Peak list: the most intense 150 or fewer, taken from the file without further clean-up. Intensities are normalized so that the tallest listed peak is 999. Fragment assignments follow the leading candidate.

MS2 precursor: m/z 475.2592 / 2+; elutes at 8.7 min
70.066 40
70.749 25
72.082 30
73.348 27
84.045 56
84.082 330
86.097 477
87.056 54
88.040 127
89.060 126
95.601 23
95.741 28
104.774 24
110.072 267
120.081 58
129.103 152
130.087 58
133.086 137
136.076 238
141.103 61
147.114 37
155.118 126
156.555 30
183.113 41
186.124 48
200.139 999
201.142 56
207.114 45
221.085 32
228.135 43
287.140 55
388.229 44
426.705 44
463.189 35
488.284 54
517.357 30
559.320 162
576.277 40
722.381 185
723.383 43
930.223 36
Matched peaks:
Imm-K-NH3 84.082
Imm-L/I 86.097
a1 87.056
y1-H2O 129.103
y1-NH3 130.087
Imm-Y 136.076
y1 147.114
a2 200.139
a2 M+1 201.142
b2 228.135
y4 488.284
y5 559.320
b5 576.277
y6 722.381
y6 M+1 723.383
Candidates:
1) NIYANNLK (confidence 0.99)
PTMs: none; Theoretical neutral mass: 948.5029 Da; Mass error: +1.0 ppm; Cleavages seen: 5 of 7; Order not fixed by the main ion series: N1-I2, N6-L7

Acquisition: The proteins were cleaved with trypsin.